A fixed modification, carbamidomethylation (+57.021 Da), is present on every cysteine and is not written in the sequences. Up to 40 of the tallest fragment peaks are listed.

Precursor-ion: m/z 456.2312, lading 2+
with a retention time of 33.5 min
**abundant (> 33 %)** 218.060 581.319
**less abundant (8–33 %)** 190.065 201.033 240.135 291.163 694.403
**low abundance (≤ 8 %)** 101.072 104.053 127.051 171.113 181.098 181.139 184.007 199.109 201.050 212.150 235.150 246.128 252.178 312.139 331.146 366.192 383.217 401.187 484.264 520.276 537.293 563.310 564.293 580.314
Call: GCIPTMAR[Label:13C(6)]
Confidence: confident
Modified residues: a heavy SILAC label on R8
Calculated monoisotopic mass: 910.4460 Da
Explained intensity: 84%
Taxon: Homo sapiens
Order taken from the database: G1-C2
Ion assignments: 181.139 is y1; 252.178 is y2; 383.217 is y3; 484.264 is y4; 581.319 is y5; 291.163 is y5^2; 694.403 is y6; 218.060 is b2; 331.146 is b3; 235.150 is y2-17; 366.192 is y3-17; 563.310 is y5-18; 564.293 is y5-17; 190.065 is a2; 171.113 is PT-28 internal; 181.098 is PT-18 internal; 199.109 is PT internal; 401.187 is PTMA internal; 104.053 is Imm-M

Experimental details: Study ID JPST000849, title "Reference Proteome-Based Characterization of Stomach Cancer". This sample is of Homo sapiens origin. Proteins were cut into peptides with trypsin. Fragmentation was carried out by HCD, with Q Exactive as the instrument.